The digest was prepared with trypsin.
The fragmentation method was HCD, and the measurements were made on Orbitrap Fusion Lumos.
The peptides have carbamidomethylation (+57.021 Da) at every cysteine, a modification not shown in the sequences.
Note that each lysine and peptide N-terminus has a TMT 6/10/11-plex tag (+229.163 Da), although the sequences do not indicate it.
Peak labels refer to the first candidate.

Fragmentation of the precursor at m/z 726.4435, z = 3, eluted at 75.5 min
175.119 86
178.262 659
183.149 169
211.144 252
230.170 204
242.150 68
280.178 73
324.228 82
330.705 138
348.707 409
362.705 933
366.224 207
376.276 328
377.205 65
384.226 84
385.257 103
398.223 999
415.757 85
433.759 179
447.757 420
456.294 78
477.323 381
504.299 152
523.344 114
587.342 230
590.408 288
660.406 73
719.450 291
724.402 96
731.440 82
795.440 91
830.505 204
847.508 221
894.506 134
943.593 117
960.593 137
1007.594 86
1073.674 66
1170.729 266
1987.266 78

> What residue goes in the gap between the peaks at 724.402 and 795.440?
The gap amounts to 71.038; the matching residue is alanine (A) at residue mass 71.037.

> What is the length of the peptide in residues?
15 residues in total.

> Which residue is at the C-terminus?
The residue is lysine (K).

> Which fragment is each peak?
376.276  y1 +K
477.323  y2 +T
590.408  y3 +L
719.450  y4 +E
847.508  y5 +Q
960.593  y6 +L
1073.674  y7 +L
1170.729  y8 +P
377.205  b1 +M(+15.99)
587.342  b3 +PL
724.402  b4 +H
362.705  b4++
795.440  b5 +A
398.223  b5++
894.506  b6 +V
447.757  b6++
1007.594  b7 +I
504.299  b7++
523.344  b3-CH4SO
660.406  b4-CH4SO
731.440  b5-CH4SO
830.505  b6-CH4SO
943.593  b7-CH4SO
183.149  int PL-CO
211.144  int PL
242.150  int LQ
324.228  int IPL
230.170  cleaved tag

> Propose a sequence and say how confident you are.
M(+15.99)PLHAVIPLLQELTK
How sure: almost certain, 99%

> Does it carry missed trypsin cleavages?
None.

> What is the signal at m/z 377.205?
m/z 377.205 is labelled b1, which refers to the first residue (M), charge 1+.

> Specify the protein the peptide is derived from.
WD repeat-containing protein 43 (Wdr43, A0A8C2QNL9), residues 497 to 511; the same sequence is also encoded elsewhere (other genes: 1).

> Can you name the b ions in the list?
b1, b3, b4, b5, b6 and b7.